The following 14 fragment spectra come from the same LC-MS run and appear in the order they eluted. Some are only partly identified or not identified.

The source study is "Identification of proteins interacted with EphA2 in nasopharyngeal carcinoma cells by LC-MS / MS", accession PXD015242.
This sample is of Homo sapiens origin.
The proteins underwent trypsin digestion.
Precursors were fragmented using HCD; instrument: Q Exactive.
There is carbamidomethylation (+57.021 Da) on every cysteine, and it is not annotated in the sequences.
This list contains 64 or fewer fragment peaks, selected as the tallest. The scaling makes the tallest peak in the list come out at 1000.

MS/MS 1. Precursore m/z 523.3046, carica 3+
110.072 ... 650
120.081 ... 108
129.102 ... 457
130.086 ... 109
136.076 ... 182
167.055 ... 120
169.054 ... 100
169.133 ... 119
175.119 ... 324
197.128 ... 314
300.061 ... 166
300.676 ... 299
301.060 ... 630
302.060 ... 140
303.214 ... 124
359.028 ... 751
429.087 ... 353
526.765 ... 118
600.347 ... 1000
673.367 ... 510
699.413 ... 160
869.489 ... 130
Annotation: 136.076 [imm(Y)] | 175.119 [y1] | 300.676 [y5^2] | 303.214 [y2] | 600.347 [y5] | 673.367 [b6] | 699.413 [y6] | 869.489 [b8]
Proposed sequence: KVQPGYPVVPAEKR
Reliability: 0.90
Modified residues: none
Formula: C72H118N20O19
Precursor mass error: +2.4 ppm
Matched intensity: 40%

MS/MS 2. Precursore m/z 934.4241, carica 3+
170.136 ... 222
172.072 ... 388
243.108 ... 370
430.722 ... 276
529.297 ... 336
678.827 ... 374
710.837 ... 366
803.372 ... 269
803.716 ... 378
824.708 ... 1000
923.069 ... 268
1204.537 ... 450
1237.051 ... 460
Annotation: 172.072 [b2] | 243.108 [b3] | 430.722 [y7^2] | 710.837 [y12^2]
Proposed sequence: GNASPGAATHDSLSDYGPQDSRPTPM(ox)R
Reliability: 0.60

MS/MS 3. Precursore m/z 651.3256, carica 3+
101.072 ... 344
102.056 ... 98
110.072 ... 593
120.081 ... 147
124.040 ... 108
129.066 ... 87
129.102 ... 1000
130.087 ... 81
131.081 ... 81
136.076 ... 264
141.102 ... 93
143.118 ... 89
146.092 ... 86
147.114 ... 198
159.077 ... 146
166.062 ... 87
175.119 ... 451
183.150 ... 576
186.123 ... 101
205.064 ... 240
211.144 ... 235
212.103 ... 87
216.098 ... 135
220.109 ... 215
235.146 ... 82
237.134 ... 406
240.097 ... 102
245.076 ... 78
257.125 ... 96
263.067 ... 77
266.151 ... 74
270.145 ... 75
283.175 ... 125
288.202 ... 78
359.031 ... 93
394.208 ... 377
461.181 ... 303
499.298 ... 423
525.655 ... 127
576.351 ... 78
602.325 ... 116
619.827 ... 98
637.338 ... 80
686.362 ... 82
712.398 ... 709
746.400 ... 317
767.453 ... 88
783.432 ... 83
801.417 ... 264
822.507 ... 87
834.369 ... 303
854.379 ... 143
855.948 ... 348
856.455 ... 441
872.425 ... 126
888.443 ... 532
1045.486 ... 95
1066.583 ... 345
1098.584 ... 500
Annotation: 101.072 [imm(Q)] | 175.119 [y1] | 205.064 [b2] | 266.151 [internal-PPA] | 288.202 [y2] | 394.208 [internal-QPPA] | 461.181 [b4] | 499.298 [y4] | 746.400 [y14^2] | 801.417 [y7] | 854.379 [b8] | 888.443 [y8] | 1098.584 [y10]
Proposed sequence: GM(ox)QQPPAQPLSSSQPNLR
Reliability: 0.90
Modified residues: oxidation on M2
Formula: C81H134N26O28S
Precursor mass error: -1.6 ppm
Matched intensity: 31%

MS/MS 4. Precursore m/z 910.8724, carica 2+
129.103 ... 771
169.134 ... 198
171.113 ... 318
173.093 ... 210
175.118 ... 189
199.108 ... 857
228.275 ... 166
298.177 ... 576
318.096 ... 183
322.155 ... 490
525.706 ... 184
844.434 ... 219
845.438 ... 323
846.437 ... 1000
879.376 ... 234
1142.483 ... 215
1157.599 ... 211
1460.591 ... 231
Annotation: 171.113 [a2] | 175.118 [y1] | 199.108 [b2] | 298.177 [b3] | 322.155 [y2] | 1142.483 [y10-CH4SO]
Proposed sequence: TPVSDDAESTSM(ox)FDM(ox)R
Reliability: 0.90
Modified residues: oxidation on M12 and oxidation on M15
Formula: C72H113N19O32S2
Precursor mass error: +3.4 ppm
Matched intensity: 40%

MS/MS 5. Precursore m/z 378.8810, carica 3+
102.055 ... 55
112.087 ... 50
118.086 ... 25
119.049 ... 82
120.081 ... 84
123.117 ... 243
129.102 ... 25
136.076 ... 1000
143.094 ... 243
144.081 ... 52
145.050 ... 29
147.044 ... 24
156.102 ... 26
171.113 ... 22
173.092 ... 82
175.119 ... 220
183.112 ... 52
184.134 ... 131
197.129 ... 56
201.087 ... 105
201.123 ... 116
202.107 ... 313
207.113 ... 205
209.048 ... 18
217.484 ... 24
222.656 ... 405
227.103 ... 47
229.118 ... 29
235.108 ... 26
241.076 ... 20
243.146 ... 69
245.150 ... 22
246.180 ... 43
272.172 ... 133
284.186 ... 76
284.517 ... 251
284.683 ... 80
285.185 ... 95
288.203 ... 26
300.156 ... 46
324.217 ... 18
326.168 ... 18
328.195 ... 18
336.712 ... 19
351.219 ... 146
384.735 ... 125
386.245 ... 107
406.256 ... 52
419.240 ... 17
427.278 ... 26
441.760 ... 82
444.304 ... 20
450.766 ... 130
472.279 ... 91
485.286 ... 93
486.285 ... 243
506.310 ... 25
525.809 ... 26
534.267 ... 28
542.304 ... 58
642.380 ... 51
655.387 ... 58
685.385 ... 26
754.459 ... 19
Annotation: 102.055 [imm(E)] | 112.087 [imm(R-NH3)] | 136.076 [imm(Y)] | 173.092 [internal-AE-CO] | 175.119 [y1] | 201.087 [internal-AE] | 201.123 [internal-EV-CO] | 207.113 [a2] | 222.656 [y3^2] | 229.118 [internal-EV] | 235.108 [b2] | 300.156 [internal-AEV] | 328.195 [y5-NH3^2] | 336.712 [y5^2] | 386.245 [y6^2] | 427.278 [y3-NH3] | 441.760 [y7-H2O^2] | 444.304 [y3] | 450.766 [y7^2] | 486.285 [y8^2] | 542.304 [y4-NH3] | 655.387 [y5-NH3] | 754.459 [y6-NH3]
Proposed sequence: YAEVLDLRR
Reliability: 0.99
Modified residues: none
Formula: C50H83N15O15
Precursor mass error: +1.6 ppm
Matched intensity: 51%

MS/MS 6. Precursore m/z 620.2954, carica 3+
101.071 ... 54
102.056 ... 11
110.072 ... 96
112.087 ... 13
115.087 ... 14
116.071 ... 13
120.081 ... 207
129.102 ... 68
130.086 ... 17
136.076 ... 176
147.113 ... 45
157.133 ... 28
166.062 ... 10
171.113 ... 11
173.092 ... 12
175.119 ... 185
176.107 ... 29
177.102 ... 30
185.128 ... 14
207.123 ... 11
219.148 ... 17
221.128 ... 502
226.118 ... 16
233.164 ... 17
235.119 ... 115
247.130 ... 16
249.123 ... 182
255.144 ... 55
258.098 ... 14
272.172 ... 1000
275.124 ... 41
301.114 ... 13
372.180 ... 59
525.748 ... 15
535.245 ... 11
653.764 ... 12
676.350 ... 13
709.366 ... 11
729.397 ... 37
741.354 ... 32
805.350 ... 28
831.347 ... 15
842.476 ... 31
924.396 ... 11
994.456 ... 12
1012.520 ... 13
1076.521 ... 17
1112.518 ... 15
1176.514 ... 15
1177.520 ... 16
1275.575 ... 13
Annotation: 101.071 [imm(Q)] | 110.072 [imm(H)] | 112.087 [imm(R-NH3)] | 120.081 [imm(F)] | 136.076 [imm(Y)] | 171.113 [internal-LG] | 175.119 [y1] | 207.123 [internal-PH-CO] | 221.128 [a2] | 226.118 [internal-PQ] | 235.119 [internal-PH] | 247.130 [internal-HH-CO] | 249.123 [b2] | 255.144 [y2-NH3] | 272.172 [y2] | 275.124 [internal-HH] | 372.180 [internal-PHH] | 1012.520 [y9-CH4SO] | 1076.521 [y9]
Proposed sequence: TFYPHHPQM(ox)LGFDPR
Reliability: 0.90
Modified residues: oxidation on M9
Formula: C86H119N23O22S
Precursor mass error: +1.2 ppm
Matched intensity: 81%

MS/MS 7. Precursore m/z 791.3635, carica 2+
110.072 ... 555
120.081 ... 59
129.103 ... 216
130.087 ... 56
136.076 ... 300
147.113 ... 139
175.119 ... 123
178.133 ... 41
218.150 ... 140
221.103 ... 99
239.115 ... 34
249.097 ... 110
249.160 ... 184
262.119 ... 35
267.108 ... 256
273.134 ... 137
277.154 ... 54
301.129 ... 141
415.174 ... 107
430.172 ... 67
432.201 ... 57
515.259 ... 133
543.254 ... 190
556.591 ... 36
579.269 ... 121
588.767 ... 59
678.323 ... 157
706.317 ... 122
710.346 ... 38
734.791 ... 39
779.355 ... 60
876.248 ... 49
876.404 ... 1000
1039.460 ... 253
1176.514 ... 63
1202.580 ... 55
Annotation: 110.072 [imm(H)] | 120.081 [imm(F)] | 136.076 [imm(Y)] | 175.119 [y1] | 239.115 [internal-EH-CO] | 249.097 [internal-EH-H2O] | 249.160 [a2] | 267.108 [internal-EH] | 273.134 [internal-HY-CO] | 277.154 [b2] | 301.129 [internal-HY] | 415.174 [y3-NH3] | 430.172 [internal-YEH] | 432.201 [y3] | 515.259 [a4] | 543.254 [b4] | 579.269 [y4] | 588.767 [y9^2] | 678.323 [a5] | 706.317 [b5] | 779.355 [y6] | 876.404 [y7] | 1039.460 [y8] | 1176.514 [y9]
Proposed sequence: LYEHYPAEFPCR
Reliability: 0.99
Modified residues: only the fixed ones
Formula: C73H100N18O20S
Precursor mass error: +2.7 ppm
Matched intensity: 82%

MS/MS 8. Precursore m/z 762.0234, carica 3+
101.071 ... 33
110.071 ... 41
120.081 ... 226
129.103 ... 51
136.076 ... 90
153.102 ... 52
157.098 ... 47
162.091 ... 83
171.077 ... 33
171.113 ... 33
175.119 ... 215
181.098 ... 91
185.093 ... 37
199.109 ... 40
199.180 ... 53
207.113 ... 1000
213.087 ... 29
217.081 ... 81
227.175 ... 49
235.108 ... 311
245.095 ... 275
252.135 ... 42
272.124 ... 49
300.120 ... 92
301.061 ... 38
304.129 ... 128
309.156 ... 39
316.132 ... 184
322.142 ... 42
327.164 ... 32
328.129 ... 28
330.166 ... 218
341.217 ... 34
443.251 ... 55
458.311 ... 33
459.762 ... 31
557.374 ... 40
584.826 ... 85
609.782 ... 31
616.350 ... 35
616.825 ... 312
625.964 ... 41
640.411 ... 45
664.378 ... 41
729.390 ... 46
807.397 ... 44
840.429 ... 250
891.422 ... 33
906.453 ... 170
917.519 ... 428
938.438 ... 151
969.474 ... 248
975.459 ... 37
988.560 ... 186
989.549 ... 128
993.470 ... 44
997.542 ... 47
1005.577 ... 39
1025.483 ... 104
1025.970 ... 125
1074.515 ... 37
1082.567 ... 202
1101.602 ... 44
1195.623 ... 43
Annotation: 101.071 [imm(Q)] | 110.071 [imm(H)] | 120.081 [imm(F)] | 175.119 [y1] | 207.113 [a2] | 235.108 [b2] | 272.124 [internal-SSP] | 304.129 [b3-H2O] | 309.156 [internal-PTQ-H2O] | 322.142 [b3] | 327.164 [internal-PTQ] | 458.311 [y4] | 557.374 [y5] | 640.411 [y6-CH4SO] | 906.453 [y16-CH4SO^2] | 938.438 [y16^2] | 988.560 [y9-NH3] | 1005.577 [y9] | 1025.483 [y18^2]
Proposed sequence: SFSSPTQCSHCTSLM(ox)VGLIR
Reliability: 0.90
Modified residues: oxidation on M15
Formula: C94H154N28O32S3
Precursor mass error: +1.6 ppm
Matched intensity: 41%

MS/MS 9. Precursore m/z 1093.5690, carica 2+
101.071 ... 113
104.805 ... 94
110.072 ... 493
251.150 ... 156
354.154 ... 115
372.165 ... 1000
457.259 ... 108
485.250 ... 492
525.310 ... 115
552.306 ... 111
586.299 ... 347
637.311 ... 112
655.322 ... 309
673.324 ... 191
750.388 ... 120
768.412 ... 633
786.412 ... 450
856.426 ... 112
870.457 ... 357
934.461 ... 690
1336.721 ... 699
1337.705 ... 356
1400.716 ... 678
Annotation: 101.071 [imm(Q)] | 110.072 [imm(H)] | 251.150 [internal-HL] | 354.154 [b3-H2O] | 372.165 [b3] | 485.250 [b4] | 586.299 [b5] | 655.322 [b6-H2O] | 673.324 [b6] | 750.388 [y6] | 768.412 [b7-H2O] | 786.412 [b7] | 934.461 [y8] | 1336.721 [y12-CH4SO] | 1400.716 [y12]
Proposed sequence: FSHLTSLPQQLPSQQLM(ox)SK
Reliability: 0.90
Modified residues: oxidation on M17
Formula: C96H156N26O30S
Precursor mass error: +1.5 ppm
Matched intensity: 83%

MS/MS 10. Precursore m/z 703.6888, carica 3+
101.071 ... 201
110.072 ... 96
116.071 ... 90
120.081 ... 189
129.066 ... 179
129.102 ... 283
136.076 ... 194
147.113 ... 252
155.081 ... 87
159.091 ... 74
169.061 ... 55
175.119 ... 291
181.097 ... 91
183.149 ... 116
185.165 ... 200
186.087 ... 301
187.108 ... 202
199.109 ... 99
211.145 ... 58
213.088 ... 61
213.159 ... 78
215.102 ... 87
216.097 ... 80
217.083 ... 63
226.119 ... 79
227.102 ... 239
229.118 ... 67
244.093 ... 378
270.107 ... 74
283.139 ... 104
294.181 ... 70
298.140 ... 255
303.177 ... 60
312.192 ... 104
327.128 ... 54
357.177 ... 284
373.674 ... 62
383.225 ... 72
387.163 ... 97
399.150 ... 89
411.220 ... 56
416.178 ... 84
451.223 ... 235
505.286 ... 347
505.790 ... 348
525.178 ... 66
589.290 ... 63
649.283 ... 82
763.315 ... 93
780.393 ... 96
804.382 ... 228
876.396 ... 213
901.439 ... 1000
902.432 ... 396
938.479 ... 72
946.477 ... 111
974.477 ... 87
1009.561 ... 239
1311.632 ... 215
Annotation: 101.071 [a2] | 129.066 [b2] | 175.119 [y1] | 216.097 [a3] | 244.093 [b3] | 294.181 [internal-PTL-H2O] | 298.140 [internal-APE] | 312.192 [internal-PTL] | 327.128 [b4-H2O] | 416.178 [b5] | 451.223 [y8^2] | 589.290 [y5] | 780.393 [b9-H2O] | 804.382 [y7] | 901.439 [y8]
Proposed sequence: GADTAPTLAPEALPSQGEVER
Reliability: 0.90
Modified residues: none
Formula: C89H145N25O34
Precursor mass error: +2.8 ppm
Matched intensity: 35%

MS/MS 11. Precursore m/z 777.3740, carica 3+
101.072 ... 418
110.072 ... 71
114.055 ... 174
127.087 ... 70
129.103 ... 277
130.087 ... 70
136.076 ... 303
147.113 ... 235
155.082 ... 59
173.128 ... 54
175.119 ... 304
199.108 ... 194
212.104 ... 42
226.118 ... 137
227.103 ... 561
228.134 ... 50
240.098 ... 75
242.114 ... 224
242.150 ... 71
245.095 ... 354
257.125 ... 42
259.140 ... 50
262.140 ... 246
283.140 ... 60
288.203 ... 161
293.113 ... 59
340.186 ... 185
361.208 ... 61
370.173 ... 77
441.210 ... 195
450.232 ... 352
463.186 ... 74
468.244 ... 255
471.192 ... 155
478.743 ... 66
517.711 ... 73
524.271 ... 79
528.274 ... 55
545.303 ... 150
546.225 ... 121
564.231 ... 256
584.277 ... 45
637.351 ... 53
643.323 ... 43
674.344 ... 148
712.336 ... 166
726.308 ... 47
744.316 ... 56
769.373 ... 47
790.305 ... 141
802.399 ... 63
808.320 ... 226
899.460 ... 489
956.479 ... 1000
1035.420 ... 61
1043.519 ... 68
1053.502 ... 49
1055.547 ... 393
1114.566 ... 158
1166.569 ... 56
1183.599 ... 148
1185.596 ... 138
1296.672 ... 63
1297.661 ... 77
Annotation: 101.072 [imm(Q)] | 127.087 [internal-GP-CO] | 155.082 [internal-GP] | 173.128 [a2] | 175.119 [y1] | 199.108 [internal-TP] | 226.118 [internal-PQ] | 227.103 [internal-PE] | 228.134 [internal-QV] | 242.150 [internal-LQ] | 245.095 [internal-PM(ox)] | 283.140 [internal-GPQ] | 288.203 [y2] | 340.186 [internal-PEL] | 450.232 [y7^2] | 463.186 [b4] | 468.244 [internal-PELQ] | 471.192 [internal-PM(ox)PE] | 478.743 [y8^2] | 528.274 [y9^2] | 545.303 [y4] | 546.225 [b5-H2O] | 564.231 [b5] | 584.277 [internal-PM(ox)PEL] | 674.344 [y5] | 712.336 [internal-PM(ox)PELQ] | 790.305 [b7-H2O] | 802.399 [y6] | 808.320 [b7] | 899.460 [y7] | 956.479 [y8] | 1055.547 [y9] | 1166.569 [y10-NH3] | 1183.599 [y10] | 1296.672 [y11]
Proposed sequence: LSM(ox)DTPM(ox)PELQVGPQEQELR
Reliability: 0.99
Modified residues: oxidation on M3 and oxidation on M7
Formula: C97H160N26O36S2
Precursor mass error: +3.1 ppm
Matched intensity: 69%

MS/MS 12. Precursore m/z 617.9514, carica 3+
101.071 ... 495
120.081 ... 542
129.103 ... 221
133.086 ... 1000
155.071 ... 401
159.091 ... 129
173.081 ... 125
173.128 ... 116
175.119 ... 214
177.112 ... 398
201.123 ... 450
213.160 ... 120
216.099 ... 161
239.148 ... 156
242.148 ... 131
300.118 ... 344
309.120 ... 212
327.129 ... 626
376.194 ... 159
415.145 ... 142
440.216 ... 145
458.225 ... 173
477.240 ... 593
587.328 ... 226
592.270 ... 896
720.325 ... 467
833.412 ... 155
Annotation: 101.071 [imm(Q)] | 120.081 [imm(F)] | 175.119 [y1] | 216.099 [internal-SQ] | 242.148 [internal-QL] | 300.118 [internal-DPS] | 327.129 [b3-H2O] | 376.194 [y3] | 415.145 [internal-DPSD] | 440.216 [b4-H2O] | 458.225 [b4] | 477.240 [y4] | 592.270 [y5] | 720.325 [b6] | 833.412 [y7]
Proposed sequence: ESQLFDPSDLQDTSNR
Reliability: 0.90
Modified residues: none
Formula: C76H118N22O32
Precursor mass error: +2.2 ppm
Matched intensity: 60%

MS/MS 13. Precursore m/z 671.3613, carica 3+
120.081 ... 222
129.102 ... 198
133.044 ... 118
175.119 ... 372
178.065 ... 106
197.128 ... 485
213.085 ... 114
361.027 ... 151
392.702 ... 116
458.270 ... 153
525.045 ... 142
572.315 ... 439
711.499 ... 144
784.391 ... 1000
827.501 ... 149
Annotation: 120.081 [imm(F)] | 133.044 [imm(C(cam))] | 175.119 [y1] | 197.128 [internal-PV] | 213.085 [internal-PD] | 392.702 [y7^2] | 458.270 [y4] | 572.315 [y5] | 784.391 [y7] | 827.501 [b7]
Proposed sequence: LKELFPVLCQPDNPSVR
Reliability: 0.90
Modified residues: only the fixed ones
Formula: C90H146N24O26S
Precursor mass error: +3.0 ppm
Matched intensity: 81%

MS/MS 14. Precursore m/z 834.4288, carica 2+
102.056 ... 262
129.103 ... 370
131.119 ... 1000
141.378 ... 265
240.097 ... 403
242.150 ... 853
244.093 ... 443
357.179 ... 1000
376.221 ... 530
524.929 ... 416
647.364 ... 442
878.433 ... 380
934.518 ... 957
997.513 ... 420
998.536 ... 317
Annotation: 129.103 [y1-H2O] | 242.150 [b2] | 244.093 [internal-QD] | 357.179 [b3] | 376.221 [y3] | 647.364 [y6] | 934.518 [y9]
Proposed sequence: LQDYDVSSISALTQK
Reliability: 0.90
Modified residues: none
Formula: C72H118N18O27
Precursor mass error: +1.0 ppm
Matched intensity: 57%